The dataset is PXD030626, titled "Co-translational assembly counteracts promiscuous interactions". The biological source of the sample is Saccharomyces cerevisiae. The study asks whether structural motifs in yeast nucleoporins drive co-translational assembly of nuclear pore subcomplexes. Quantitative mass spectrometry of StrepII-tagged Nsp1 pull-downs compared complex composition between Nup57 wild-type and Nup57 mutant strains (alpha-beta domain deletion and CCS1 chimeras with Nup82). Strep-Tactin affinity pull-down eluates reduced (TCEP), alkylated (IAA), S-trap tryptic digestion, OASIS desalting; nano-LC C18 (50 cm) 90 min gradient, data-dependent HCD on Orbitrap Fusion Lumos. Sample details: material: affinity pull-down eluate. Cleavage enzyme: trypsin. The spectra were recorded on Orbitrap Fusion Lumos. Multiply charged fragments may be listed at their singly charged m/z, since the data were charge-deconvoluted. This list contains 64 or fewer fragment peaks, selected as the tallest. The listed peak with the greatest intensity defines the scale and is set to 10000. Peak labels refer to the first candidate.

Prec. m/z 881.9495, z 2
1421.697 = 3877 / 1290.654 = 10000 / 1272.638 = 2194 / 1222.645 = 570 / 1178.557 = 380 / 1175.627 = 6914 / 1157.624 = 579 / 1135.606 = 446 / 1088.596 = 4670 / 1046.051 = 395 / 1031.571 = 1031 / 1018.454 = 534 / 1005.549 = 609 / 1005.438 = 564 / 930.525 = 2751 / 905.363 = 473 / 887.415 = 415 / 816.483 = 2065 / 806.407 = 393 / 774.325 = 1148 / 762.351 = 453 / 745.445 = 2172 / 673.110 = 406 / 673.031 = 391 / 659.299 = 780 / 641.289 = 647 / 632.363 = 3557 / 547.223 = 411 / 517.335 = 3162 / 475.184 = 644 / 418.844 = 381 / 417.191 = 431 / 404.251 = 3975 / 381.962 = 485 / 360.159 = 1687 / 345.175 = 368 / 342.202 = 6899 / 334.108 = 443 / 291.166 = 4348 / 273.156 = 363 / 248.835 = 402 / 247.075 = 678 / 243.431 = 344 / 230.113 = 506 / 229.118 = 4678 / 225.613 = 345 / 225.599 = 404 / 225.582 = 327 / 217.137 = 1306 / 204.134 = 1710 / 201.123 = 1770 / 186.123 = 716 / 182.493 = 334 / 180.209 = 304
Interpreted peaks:
- 204.134: y2
- 291.166: y3
- 404.251: y4
- 517.335: y5
- 632.363: y6
- 745.445: y7
- 816.483: y8
- 930.525: y9
- 1031.571: y10
- 1088.596: y11
- 1175.627: y12
- 1290.654: y13
- 1421.697: y14
- 229.118: b2
- 342.202: b3
- 1018.454: b10
- 186.123: y2-H2O
- 273.156: y3-H2O
- 1157.624: y12-H2O
- 1272.638: y13-H2O
- 201.123: a2
- 247.075: int(MD)
- 334.108: int(MDS)
- 360.159: int(DLM)
- 475.184: int(DLMD)
Best match: LDLMDSGTNALDILSGK - 99%
PTMs: none
Chemical formula: C74H127N19O28S
Matched intensity: 83%
Backbone bonds with an ion: 14 of 16
From protein: Dynamin-related protein DNM1 (DNM1, P54861)
Observed mass: 1761.884 Da